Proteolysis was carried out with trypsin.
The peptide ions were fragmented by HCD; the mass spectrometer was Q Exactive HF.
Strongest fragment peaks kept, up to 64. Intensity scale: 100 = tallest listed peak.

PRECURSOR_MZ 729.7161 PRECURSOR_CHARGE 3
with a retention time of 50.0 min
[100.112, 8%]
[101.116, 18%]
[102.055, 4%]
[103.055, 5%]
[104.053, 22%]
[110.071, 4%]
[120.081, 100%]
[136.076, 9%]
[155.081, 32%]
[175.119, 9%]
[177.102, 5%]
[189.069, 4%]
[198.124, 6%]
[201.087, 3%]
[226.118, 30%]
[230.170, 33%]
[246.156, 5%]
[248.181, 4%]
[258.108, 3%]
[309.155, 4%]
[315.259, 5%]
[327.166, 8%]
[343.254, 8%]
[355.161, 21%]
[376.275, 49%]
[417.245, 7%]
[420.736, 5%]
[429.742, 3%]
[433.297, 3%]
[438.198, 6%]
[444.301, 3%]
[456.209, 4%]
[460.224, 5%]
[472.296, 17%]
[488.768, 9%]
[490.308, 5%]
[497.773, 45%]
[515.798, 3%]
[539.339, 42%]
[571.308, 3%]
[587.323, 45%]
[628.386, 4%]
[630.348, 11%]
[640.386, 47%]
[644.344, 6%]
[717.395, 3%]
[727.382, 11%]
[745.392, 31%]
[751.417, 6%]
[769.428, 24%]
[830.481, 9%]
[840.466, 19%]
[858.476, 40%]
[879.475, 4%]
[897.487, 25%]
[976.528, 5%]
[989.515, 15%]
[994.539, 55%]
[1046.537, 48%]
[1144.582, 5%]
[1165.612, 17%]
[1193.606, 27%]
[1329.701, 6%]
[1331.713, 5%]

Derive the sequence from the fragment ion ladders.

Taking the precursor at m/z 729.7161 with its charge of 3+, we get a neutral mass of 2186.126 Da.

Take water plus a proton (19.018) as the start and read the y series from the C-terminus:
y1 376.275: +357.257 = K(+229.16)
y2 539.339: +163.064 = Y
y3 640.386: +101.047 = T
y4 769.428: +129.042 = E
y5 840.466: +71.038 = A
y6 897.487: +57.021 = G
y7 994.539: +97.052 = P
Step from the last y ion to MH+: 1192.59 = a gap (residues unknown)

b ladder as read from the N-terminus, with a proton (1.007) as the base:
b1 343.254: +342.247 = L/I with the terminal +229.16
b2 472.296: +129.042 = E
b3 587.323: +115.027 = perhaps D
b4 644.344: +57.021 = G
b5 745.392: +101.048 = T
b6 858.476: +113.084 = L/I
b7 989.515: +131.039 = M
b8 1046.537: +57.022 = G
b9 1193.606: +147.069 = F

The steps fix [TMT6plex]-LE<115.027>GTLMGFPGAETYK[TMT6plex], where a mass stands for residues that they leave open. Leu and Ile weigh the same, so both are written L.

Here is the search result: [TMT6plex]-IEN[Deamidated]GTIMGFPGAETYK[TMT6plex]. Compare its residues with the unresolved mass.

- N[Deamidated]: calculated 115.027, observed 115.027
Its calculated mass is 2186.134 Da, and the precursor gives 2186.126.

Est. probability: 99%
Marked peaks:
mz,ion
102.06,immonium E
104.05,immonium M
120.08,immonium F
136.08,immonium Y
155.08,int PG
189.07,int MG
201.09,int AE
226.12,int PGA
230.17,whole tag
258.11,int GAE
315.26,a1
343.25,b1
355.16,int PGAE
376.28,y1
420.74,y5^2+
444.30,a2
456.21,int PGAET
472.30,b2
488.77,y7-H2O^2+
497.77,y7^2+
539.34,y2
571.31,y8^2+
587.32,b3
640.39,y3
644.34,b4
717.40,a5
727.38,b5-H2O
745.39,b5
751.42,y4-H2O
769.43,y4
830.48,a6
840.47,y5
858.48,b6
879.48,y6-H2O
897.49,y6
976.53,y7-H2O
989.52,b7
994.54,y7
1046.54,b8
1165.61,a9
1193.61,b9